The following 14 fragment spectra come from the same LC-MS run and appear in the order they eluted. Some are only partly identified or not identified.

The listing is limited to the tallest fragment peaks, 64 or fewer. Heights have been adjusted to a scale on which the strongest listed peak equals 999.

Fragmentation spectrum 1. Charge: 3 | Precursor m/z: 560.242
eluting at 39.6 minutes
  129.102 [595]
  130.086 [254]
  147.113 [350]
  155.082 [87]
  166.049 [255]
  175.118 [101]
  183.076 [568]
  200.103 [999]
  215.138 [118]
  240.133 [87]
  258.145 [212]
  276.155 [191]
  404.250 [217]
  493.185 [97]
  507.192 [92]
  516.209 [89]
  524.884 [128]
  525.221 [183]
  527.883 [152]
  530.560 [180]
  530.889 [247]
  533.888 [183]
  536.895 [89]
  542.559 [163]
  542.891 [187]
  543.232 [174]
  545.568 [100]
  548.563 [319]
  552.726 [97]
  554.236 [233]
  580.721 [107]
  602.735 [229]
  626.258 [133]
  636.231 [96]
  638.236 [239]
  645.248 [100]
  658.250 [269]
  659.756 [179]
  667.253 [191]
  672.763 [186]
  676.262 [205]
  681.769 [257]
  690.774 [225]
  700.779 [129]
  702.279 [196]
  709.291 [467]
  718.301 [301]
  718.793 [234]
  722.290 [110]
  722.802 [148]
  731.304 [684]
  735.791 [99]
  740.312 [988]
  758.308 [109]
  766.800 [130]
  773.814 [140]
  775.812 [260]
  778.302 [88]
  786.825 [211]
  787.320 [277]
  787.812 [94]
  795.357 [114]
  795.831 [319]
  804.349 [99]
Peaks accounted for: 147.11 = y1 | 276.16 = y2 | 404.25 = y3 | 626.26 = y10 2+ | 690.77 = y11 2+ | 740.31 = y12 2+ | 804.35 = y13 2+ | 200.10 = b2 | 702.28 = b12 2+ | 766.80 = b13 2+ | 129.10 = y1-H2O | 130.09 = y1-NH3 | 258.15 = y2-H2O | 681.77 = y11-H2O 2+ | 731.30 = y12-H2O 2+ | 795.83 = y13-NH3 2+ | 183.08 = b2-NH3 | 554.24 = precursor-H2O 3+
Candidates, best first:
* AQVEETTSEFDKEK with a calcium ion in place of two protons (+37.947 Da); the site is not settled: 0.90
Source protein: Chaperonin GroEL (groEL, A0ABM5LTA9)
Measured neutral mass: 1677.704 Da

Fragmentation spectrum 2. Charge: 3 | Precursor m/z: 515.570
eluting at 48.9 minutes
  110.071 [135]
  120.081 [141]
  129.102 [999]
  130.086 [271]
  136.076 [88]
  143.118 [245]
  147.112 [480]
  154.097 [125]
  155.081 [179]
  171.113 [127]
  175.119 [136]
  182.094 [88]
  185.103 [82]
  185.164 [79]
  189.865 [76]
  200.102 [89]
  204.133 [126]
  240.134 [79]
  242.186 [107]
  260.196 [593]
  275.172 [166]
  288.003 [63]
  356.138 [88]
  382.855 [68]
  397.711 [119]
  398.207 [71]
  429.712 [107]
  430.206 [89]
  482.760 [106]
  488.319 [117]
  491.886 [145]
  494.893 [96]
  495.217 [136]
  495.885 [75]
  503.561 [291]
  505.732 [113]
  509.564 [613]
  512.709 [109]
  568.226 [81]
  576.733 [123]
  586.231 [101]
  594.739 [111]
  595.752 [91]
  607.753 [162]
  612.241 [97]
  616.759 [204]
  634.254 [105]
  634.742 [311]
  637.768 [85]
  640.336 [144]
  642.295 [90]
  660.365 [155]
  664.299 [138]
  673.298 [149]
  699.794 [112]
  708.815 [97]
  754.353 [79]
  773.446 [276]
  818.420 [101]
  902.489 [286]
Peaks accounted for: 147.11 = y1 | 260.20 = y2 | 616.76 = y11 2+ | 673.30 = y12 2+ | 708.82 = y13 2+ | 200.10 = b2 | 699.79 = b13 2+ | 129.10 = y1-H2O | 130.09 = y1-NH3 | 242.19 = y2-H2O | 607.75 = y11-H2O 2+ | 664.30 = y12-H2O 2+ | 182.09 = b2-H2O | 512.71 = b10-NH3 2+ | 576.73 = b11-H2O 2+ | 634.25 = b12-H2O 2+ | 634.74 = b12-NH3 2+ | 509.56 = precursor-H2O 3+
Candidates, best first:
* QAIGSTDAMKEDLK and a calcium ion in place of two protons (+37.947 Da), position not fixed by the fragments: 0.40
Measured neutral mass: 1543.688 Da

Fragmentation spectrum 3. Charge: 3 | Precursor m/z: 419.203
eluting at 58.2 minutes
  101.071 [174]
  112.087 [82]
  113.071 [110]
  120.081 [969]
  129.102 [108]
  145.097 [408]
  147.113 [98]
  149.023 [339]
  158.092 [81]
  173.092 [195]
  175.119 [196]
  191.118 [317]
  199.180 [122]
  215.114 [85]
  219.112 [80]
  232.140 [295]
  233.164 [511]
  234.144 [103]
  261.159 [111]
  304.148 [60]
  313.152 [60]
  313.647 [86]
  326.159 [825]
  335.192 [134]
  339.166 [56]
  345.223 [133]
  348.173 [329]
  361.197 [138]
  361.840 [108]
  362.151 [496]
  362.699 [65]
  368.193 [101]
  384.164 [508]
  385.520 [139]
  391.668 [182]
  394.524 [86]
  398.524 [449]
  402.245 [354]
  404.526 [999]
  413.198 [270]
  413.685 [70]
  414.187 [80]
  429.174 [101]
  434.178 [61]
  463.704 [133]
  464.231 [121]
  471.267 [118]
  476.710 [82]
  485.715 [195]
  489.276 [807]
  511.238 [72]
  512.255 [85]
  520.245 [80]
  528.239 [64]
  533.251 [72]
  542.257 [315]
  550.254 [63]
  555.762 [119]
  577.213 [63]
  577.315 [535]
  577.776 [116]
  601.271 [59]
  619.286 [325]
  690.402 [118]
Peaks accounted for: 175.12 = y1 | 232.14 = y2 | 345.22 = y3 | 402.25 = y4 | 489.28 = y5 | 429.17 = y9 2+ | 485.72 = y10 2+ | 542.26 = y11 2+ | 361.84 = y11 3+ | 577.78 = y12 2+ | 385.52 = y12 3+ | 173.09 = b2 | 158.09 = y1-NH3 | 215.11 = y2-NH3 | 471.27 = y5-H2O | 476.71 = y10-H2O 2+ | 533.25 = y11-H2O 2+ | 145.10 = a2 | 413.20 = precursor-H2O 3+ | 112.09 = immonium R-NH3
Candidates, best first:
* TAIITGGDSGIGR, carrying a calcium ion in place of two protons (+37.947 Da) at an undetermined site: 0.90
Source protein: Oxidoreductase (BATR1942_02850, A0ABM5LUI0)
Measured neutral mass: 1254.587 Da

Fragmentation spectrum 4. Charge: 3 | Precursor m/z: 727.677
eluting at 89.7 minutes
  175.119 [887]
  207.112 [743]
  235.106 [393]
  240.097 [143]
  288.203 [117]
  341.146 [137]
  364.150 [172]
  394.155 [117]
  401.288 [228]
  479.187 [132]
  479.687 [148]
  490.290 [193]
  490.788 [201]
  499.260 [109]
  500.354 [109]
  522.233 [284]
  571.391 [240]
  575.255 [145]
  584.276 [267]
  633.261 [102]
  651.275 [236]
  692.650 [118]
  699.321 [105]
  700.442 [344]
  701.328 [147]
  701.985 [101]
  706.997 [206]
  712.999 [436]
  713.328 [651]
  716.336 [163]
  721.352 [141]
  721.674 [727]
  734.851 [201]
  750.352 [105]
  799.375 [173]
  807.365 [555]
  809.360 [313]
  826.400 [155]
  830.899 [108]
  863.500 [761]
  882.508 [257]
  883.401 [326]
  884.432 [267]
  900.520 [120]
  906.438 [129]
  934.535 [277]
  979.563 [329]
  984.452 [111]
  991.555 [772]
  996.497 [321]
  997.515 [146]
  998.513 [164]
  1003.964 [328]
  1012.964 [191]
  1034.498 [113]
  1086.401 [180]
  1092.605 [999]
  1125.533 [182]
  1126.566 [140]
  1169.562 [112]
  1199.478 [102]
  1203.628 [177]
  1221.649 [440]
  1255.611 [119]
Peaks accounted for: 175.12 = y1 | 522.23 = y4 | 651.28 = y5 | 750.35 = y6 | 807.37 = y7 | 906.44 = y8 | 1034.50 = y9 | 734.85 = y13 2+ | 799.38 = y14 2+ | 1012.96 = y18 2+ | 584.28 = b5 | 713.33 = b6 | 826.40 = b7 | 996.50 = b9 | 716.34 = b13 2+ | 1003.96 = b18 2+ | 633.26 = y5-H2O | 721.67 = precursor-H2O 3+
Candidates, best first:
* RPNTDELGLEQVGVEMTDR + a sodium ion in place of a proton (+21.982 Da) (site open): 0.90
Source protein: Dihydrolipoyl dehydrogenase (BATR1942_05075, A0ABM5LVS4)
Measured neutral mass: 2180.009 Da

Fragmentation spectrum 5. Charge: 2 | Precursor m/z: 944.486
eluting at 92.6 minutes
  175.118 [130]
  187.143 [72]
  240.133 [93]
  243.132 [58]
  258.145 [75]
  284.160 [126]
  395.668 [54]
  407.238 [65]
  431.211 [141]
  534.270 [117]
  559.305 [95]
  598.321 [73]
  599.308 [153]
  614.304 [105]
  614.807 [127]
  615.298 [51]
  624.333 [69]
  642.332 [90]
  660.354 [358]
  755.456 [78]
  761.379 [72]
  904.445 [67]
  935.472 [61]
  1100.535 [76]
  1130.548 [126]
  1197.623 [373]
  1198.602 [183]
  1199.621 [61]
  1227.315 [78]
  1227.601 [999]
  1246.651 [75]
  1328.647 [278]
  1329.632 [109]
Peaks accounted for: 175.12 = y1 | 534.27 = y4 | 904.45 = y8 | 1130.55 = y10 | 1227.60 = y11 | 614.30 = y11 2+ | 1328.65 = y12 | 431.21 = b4 | 559.31 = b5 | 660.35 = b6 | 284.16 = b3-H2O | 935.47 = precursor-NH3 2+ | 240.13 = int(EK-H2O) | 243.13 = int(LE) | 258.15 = int(EK) | 614.81 = y11 2+ 13C
Candidates, best first:
* STLEKTPPELAADIMDR via the M+1 peak: 0.90
Calculated mass: 1885.9455 Da
Matched intensity: 63%
Source protein: Cell shape-determining protein MreB (mreB, A0ABN3ZG78)
Measured neutral mass: 1886.957 Da (M+1 peak)

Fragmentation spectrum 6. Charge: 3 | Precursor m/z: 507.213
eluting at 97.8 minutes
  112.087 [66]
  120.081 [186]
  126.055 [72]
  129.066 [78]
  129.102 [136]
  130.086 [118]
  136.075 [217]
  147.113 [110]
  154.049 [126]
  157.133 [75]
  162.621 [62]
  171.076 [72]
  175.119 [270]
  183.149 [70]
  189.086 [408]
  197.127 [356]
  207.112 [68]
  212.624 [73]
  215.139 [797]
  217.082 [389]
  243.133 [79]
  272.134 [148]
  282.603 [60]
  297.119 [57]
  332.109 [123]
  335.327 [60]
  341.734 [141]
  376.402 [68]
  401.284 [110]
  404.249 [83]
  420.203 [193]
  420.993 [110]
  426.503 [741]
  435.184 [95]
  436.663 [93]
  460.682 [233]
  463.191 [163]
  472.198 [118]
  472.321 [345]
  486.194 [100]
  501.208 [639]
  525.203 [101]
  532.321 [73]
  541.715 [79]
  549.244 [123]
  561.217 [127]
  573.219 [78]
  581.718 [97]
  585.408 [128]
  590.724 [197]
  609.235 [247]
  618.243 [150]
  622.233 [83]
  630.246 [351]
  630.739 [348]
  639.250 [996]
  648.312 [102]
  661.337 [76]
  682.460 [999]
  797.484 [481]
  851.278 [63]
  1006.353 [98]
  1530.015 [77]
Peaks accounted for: 175.12 = y1 | 420.20 = y3 | 549.24 = y4 | 648.31 = y5 | 525.20 = y8 2+ | 590.72 = y9 2+ | 639.25 = y10 2+ | 426.50 = y10 3+ | 243.13 = b2 | 272.13 = y2-NH3 | 581.72 = y9-H2O 2+ | 630.25 = y10-H2O 2+ | 630.74 = y10-NH3 2+ | 215.14 = a2 | 501.21 = precursor-H2O 3+ | 112.09 = immonium R-NH3 | 136.08 = immonium Y
Candidates, best first:
* ELPMEYAVEMNR with a calcium ion in place of two protons (+37.947 Da) (unlocalised): 0.90
Source protein: FeS cluster formation protein (BATR1942_14250, A0ABM5M0W1)
Measured neutral mass: 1518.617 Da

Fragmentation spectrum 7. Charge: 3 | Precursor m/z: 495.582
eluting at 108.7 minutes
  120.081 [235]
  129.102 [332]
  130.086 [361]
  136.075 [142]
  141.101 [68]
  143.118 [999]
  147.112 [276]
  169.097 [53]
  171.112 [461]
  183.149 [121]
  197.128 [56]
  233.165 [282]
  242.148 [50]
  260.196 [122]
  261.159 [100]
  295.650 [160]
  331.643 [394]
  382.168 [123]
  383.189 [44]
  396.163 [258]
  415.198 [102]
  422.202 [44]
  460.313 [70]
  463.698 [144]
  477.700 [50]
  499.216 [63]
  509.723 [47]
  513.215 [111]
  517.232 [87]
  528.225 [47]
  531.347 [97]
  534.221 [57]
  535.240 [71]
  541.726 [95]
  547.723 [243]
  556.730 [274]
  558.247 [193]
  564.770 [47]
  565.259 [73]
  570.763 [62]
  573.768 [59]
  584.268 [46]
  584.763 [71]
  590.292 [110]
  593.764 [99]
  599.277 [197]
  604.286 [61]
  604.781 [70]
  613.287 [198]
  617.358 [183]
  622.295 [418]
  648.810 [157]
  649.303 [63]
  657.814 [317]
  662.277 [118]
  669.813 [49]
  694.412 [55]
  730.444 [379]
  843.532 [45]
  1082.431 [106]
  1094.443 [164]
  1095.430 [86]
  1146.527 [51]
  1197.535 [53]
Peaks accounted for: 147.11 = y1 | 260.20 = y2 | 460.31 = y4 | 531.35 = y5 | 694.41 = y6 | 517.23 = y9 2+ | 1146.53 = y10 | 573.77 = y10 2+ | 622.30 = y11 2+ | 415.20 = y11 3+ | 657.81 = y12 2+ | 171.11 = b2 | 242.15 = b3 | 662.28 = b7 | 129.10 = y1-H2O | 130.09 = y1-NH3 | 564.77 = y10-H2O 2+ | 565.26 = y10-NH3 2+ | 613.29 = y11-H2O 2+ | 648.81 = y12-H2O 2+ | 649.30 = y12-NH3 2+ | 1094.44 = b11-H2O | 143.12 = a2 | 141.10 = int(AP-CO) | 169.10 = int(AP) | 136.08 = immonium Y
Candidates, best first:
* GLAPLGDEYASILK + a calcium ion in place of two protons (+37.947 Da) (site open): 0.90
Source protein: Oligopeptidase F (BATR1942_03410, A0ABM5LV82)
Measured neutral mass: 1483.724 Da

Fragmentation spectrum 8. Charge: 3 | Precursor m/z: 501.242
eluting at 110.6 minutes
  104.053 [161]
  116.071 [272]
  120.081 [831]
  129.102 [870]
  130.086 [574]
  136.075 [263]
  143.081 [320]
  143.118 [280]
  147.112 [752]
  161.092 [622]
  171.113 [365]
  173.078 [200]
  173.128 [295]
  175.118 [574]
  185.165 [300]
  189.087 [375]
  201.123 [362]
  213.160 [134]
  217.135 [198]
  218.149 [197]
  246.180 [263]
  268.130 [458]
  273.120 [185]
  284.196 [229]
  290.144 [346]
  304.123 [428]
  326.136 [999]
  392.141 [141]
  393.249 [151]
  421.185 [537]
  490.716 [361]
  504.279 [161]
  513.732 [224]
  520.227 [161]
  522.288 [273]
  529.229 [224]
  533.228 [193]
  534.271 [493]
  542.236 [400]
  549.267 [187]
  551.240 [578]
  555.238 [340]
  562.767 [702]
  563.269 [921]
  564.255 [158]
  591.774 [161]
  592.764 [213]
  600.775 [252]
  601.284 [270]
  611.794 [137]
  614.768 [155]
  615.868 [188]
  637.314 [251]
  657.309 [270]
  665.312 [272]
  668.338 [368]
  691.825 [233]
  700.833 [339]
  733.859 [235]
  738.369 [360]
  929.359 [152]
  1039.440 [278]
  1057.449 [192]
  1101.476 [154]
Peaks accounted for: 147.11 = y1 | 246.18 = y2 | 393.25 = y3 | 522.29 = y4 | 637.31 = y5 | 738.37 = y6 | 1101.48 = y9 | 551.24 = y9 2+ | 600.78 = y10 2+ | 657.31 = y11 2+ | 700.83 = y12 2+ | 189.09 = b2 | 129.10 = y1-H2O | 130.09 = y1-NH3 | 504.28 = y4-H2O | 542.24 = y9-H2O 2+ | 591.77 = y10-H2O 2+ | 691.83 = y12-H2O 2+ | 161.09 = a2 | 392.14 = int(DEF) | 120.08 = immonium F
Candidates, best first:
* TSIVPDLTDEFVK with a calcium ion in place of two protons (+37.947 Da); the site is not settled: 0.90
Source protein: ATP synthase subunit delta (atpH, A0ABN3ZEQ1)
Measured neutral mass: 1500.704 Da

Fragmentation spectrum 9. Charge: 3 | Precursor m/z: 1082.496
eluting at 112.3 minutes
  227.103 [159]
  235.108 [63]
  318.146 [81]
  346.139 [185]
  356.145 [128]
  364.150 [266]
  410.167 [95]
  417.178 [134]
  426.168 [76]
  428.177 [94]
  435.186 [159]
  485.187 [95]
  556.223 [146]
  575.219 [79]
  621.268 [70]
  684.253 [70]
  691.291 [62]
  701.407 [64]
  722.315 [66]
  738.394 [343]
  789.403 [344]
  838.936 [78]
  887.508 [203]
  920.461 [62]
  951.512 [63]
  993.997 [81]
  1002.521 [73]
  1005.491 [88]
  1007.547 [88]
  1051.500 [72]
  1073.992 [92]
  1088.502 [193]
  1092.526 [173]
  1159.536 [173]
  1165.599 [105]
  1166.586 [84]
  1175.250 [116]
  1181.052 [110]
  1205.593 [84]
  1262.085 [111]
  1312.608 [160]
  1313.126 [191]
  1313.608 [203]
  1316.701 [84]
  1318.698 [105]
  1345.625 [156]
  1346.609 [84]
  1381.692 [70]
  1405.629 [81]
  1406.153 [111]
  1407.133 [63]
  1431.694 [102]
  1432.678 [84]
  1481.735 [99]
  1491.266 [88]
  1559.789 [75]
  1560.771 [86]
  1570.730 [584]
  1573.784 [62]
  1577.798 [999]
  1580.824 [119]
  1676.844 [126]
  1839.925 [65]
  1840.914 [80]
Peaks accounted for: 887.51 = y7 | 1002.52 = y8 | 1165.60 = y9 | 1577.80 = y13 | 789.40 = y13 2+ | 1676.84 = y14 | 838.94 = y14 2+ | 1839.93 = y15 | 920.46 = y15 2+ | 994.00 = y16 2+ | 1051.50 = y17 2+ | 1262.09 = y20 2+ | 1312.61 = y21 2+ | 1405.63 = y22 2+ | 364.15 = b3 | 435.19 = b4 | 621.27 = b5 | 722.32 = b6 | 1559.79 = y13-H2O | 1560.77 = y13-NH3 | 1432.68 = y23-NH3 2+ | 346.14 = b3-H2O | 417.18 = b4-H2O | 235.11 = int(AY) | 426.17 = int(DFY) | 691.29 = int(PSEVYD) | 1840.91 = y15 13C
Candidates, best first:
* EAYAWTYEEDFYVPSEVYDHFKQTVK via the M+1 peak: 0.90
Calculated mass: 3243.4713 Da
Matched intensity: 46%
Source protein: Transketolase (BATR1942_06975, A0ABM5LWU4)
Measured neutral mass: 3244.466 Da (M+1 peak)

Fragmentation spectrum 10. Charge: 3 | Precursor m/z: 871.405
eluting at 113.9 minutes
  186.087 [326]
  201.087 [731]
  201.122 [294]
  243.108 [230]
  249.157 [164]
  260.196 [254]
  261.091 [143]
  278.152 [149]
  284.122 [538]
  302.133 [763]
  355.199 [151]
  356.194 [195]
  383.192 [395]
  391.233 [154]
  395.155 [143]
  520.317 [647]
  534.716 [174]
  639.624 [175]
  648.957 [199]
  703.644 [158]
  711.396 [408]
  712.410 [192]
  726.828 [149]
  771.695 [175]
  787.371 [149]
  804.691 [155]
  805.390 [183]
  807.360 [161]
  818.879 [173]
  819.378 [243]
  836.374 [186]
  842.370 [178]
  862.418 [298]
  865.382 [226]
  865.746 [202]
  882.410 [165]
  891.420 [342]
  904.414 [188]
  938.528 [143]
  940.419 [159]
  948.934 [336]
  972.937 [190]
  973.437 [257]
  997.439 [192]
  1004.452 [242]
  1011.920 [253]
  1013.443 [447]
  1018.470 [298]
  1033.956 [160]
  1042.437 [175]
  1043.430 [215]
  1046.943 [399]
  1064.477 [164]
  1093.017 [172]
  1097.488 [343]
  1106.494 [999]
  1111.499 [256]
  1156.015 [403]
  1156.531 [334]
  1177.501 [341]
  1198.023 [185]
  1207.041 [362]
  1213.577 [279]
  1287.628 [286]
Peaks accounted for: 260.20 = y2 | 520.32 = y4 | 938.53 = y8 | 891.42 = y15 2+ | 948.93 = y16 2+ | 1106.49 = y18 2+ | 1156.02 = y19 2+ | 201.09 = b2 | 302.13 = b3 | 1046.94 = b18 2+ | 882.41 = y15-H2O 2+ | 940.42 = y16-NH3 2+ | 1004.45 = y17-H2O 2+ | 1097.49 = y18-H2O 2+ | 1198.02 = y20-NH3 2+ | 284.12 = b3-H2O | 383.19 = b4-H2O | 1013.44 = b9-NH3 | 865.38 = precursor-H2O 3+ | 201.12 = int(TV)
Candidates, best first:
* AETVWEDAKEQSDFSLFAPYLK plus a potassium ion in place of a proton (+37.956 Da), site not determined: 0.40
Measured neutral mass: 2611.193 Da

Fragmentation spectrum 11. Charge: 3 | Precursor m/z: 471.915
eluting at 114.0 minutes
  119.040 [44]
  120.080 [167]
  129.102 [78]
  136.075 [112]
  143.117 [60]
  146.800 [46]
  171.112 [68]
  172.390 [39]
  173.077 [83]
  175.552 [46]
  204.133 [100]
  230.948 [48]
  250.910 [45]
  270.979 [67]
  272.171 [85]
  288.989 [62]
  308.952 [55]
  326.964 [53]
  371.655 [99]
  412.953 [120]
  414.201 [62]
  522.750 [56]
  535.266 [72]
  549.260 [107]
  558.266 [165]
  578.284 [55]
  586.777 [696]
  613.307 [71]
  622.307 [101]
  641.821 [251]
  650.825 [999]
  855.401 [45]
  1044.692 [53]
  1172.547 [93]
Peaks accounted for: none
Candidates, best first: no reliable match
Measured neutral mass: 1412.723 Da

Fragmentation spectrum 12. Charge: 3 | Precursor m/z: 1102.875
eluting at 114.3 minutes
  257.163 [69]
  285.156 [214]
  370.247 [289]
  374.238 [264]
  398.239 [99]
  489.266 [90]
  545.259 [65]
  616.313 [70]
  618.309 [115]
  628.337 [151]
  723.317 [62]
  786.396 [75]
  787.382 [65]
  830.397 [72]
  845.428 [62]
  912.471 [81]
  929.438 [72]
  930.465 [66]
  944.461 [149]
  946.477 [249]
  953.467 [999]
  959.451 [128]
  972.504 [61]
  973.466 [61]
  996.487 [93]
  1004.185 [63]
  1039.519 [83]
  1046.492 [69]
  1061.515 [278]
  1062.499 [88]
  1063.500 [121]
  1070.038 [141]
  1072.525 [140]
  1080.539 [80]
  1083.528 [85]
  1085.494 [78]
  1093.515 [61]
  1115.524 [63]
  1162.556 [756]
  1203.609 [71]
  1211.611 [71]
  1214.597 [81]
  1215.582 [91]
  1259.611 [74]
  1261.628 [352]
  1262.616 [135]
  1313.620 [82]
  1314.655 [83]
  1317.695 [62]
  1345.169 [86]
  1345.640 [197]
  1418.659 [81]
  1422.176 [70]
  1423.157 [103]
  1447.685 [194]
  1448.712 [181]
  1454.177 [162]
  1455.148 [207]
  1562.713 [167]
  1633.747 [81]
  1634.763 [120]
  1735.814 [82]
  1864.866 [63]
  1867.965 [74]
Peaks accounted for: 374.24 = y4 | 489.27 = y5 | 618.31 = y6 | 845.43 = y8 | 946.48 = y9 | 1061.52 = y10 | 1162.56 = y11 | 1261.63 = y12 | 1447.69 = y13 | 1562.71 = y14 | 1633.75 = y15 | 996.49 = y18 2+ | 1259.61 = y23 2+ | 1345.17 = y25 2+ | 1418.66 = y26 2+ | 1454.18 = y27 2+ | 285.16 = b4 | 398.24 = b5 | 616.31 = b7 | 787.38 = b9 | 1214.60 = b13 | 929.44 = b19 2+ | 1215.58 = y22-NH3 2+ | 1063.50 = b21-NH3 2+ | 257.16 = a4 | 370.25 = a5 | 1634.76 = y15 13C
Candidates, best first:
* AGVGIAM[Oxidation]GNAQDIVKETADWVTDTNIEDGVAK via the M+2 peak: 0.98
Calculated mass: 3303.5929 Da
Matched intensity: 50%
Source protein: Phosphoglycolate phosphatase (BATR1942_20735, A0ABM5M4H1)
Measured neutral mass: 3305.603 Da (M+2 peak)

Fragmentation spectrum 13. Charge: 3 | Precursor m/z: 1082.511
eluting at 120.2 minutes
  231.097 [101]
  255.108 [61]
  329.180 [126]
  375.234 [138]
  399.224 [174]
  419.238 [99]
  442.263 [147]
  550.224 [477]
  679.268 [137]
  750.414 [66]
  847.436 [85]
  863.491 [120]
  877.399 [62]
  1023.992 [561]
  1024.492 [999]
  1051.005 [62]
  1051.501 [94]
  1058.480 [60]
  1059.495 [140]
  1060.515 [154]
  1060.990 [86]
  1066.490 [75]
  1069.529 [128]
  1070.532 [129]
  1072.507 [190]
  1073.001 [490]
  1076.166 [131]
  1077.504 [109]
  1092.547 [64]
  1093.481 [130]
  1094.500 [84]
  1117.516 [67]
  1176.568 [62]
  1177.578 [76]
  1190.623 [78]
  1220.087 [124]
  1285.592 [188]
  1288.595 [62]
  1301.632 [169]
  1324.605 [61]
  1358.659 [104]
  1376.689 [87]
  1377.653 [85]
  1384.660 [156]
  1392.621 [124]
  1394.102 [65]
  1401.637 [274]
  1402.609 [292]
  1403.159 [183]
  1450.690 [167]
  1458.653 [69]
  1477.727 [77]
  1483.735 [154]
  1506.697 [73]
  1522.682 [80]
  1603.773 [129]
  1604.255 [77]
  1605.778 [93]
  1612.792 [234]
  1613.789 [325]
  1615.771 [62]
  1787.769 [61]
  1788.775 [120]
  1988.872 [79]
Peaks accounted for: 419.24 = y3 | 847.44 = y7 | 1077.50 = y9 | 1190.62 = y10 | 1376.69 = y11 | 1477.73 = y12 | 1605.78 = y13 | 1176.57 = y19 2+ | 1220.09 = y20 2+ | 1301.63 = y21 2+ | 231.10 = b2 | 1059.50 = y9-H2O | 1060.52 = y9-NH3 | 1358.66 = y11-H2O | 1076.17 = precursor-H2O 3+
Candidates, best first:
* TEN[Deamidated]PSIYSFELDELQTWLTENGEKPFR via the M+1 peak: 0.75
* TENPSIYSFELDELQTWLTENGEKPFR via the M+2 peak: 0.10
Deamidation and a 13C precursor both add about 1 Da.
Source protein: Probable dual-specificity RNA methyltransferase RlmN (rlmN, A0ABN3ZBD7)
Measured neutral mass: 3244.511 Da (M+1 peak)

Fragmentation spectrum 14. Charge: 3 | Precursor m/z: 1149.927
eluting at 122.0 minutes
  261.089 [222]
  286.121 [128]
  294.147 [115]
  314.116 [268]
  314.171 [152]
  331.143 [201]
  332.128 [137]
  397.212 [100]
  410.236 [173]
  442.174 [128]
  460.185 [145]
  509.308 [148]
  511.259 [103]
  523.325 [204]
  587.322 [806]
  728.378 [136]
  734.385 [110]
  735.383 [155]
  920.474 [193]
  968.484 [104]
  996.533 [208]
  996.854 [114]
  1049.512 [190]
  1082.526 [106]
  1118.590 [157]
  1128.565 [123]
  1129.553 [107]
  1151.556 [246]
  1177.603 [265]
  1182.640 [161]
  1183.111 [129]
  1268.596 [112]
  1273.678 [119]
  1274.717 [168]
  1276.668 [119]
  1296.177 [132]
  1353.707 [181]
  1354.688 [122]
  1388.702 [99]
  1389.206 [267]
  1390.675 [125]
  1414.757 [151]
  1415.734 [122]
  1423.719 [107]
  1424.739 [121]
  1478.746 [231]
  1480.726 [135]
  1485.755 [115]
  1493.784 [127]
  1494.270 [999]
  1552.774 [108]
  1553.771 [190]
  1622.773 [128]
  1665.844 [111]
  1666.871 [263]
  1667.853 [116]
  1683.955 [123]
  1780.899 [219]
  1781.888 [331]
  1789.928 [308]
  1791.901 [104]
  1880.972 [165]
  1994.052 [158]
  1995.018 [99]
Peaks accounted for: 735.38 = y5 | 920.47 = y7 | 1049.51 = y8 | 1177.60 = y9 | 1276.67 = y10 | 1552.77 = y12 | 1665.84 = y13 | 1780.90 = y14 | 1296.18 = y21 2+ | 1353.71 = y22 2+ | 1389.21 = y23 2+ | 1494.27 = y25 2+ | 261.09 = b2 | 332.13 = b3 | 460.19 = b4 | 1781.89 = b16 | 1485.76 = y25-NH3 2+ | 314.12 = b3-H2O | 442.17 = b4-H2O | 331.14 = int(MAQ) | 410.24 = int(AQPI) | 1553.77 = y12 13C
Candidates, best first:
* EMAQPIADN[Deamidated]LQLELVDIEFVKEGQNWFLR via the M+1 peak: 0.65
* EMAQPIADNLQ[Deamidated]LELVDIEFVKEGQNWFLR via the M+1 peak: 0.15
* EMAQPIADNLQLELVDIEFVKEGQNWFLR via the M+2 peak: 0.10
Deamidation and a 13C precursor both add about 1 Da.
Source protein: Ribosome maturation factor RimP (rimP, A0ABM5LWW4)
Measured neutral mass: 3446.759 Da (M+1 peak)

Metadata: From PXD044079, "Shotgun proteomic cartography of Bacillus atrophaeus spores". Source species: Bacillus atrophaeus ATCC 9372. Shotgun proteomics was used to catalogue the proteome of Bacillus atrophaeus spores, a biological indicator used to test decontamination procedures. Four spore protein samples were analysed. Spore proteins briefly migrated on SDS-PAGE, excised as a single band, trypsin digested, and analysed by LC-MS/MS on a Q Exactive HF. Recorded for this sample: strain: ATCC 9372; material: spores; extract: SDS-PAGE single band, trypsin digest. Digest: trypsin. For these measurements the instrument was Q Exactive HF.